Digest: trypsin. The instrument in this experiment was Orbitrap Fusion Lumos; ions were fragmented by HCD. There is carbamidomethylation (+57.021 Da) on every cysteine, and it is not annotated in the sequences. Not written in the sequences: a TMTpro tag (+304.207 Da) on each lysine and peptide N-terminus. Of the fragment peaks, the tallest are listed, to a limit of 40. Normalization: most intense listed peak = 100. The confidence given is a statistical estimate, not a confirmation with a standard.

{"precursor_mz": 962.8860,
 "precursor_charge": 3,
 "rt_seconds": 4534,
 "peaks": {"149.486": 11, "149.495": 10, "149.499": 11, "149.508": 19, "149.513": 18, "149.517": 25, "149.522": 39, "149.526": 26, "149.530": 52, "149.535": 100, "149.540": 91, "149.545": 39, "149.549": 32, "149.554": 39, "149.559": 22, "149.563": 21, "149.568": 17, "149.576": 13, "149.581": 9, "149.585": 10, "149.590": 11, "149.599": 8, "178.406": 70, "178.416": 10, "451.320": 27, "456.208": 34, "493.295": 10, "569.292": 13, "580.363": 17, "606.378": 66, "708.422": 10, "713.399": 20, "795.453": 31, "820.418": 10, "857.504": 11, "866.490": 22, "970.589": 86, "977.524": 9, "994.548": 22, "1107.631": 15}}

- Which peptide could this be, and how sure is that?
  TSLPPGLPTQELLQIQASQEK, 0.99

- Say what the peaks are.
  451.320 -> y(1), 456.208 -> int PTQE, 493.295 -> b(2), 569.292 -> int PTQEL, 580.363 -> y(2), 606.378 -> b(3), 708.422 -> y(3), 795.453 -> y(4), 857.504 -> b(6), 866.490 -> y(5), 970.589 -> b(7), 977.524 -> y(6)-NH3, 994.548 -> y(6), 1107.631 -> y(7)

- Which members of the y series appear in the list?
  y1, y2, y3, y4, y5, y6 and y7.

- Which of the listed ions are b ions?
  b2, b3, b6 and b7.

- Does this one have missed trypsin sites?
  No, none.

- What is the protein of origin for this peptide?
  HAUS augmin-like complex subunit 5 (HAUS5, O94927), residues 541 to 561.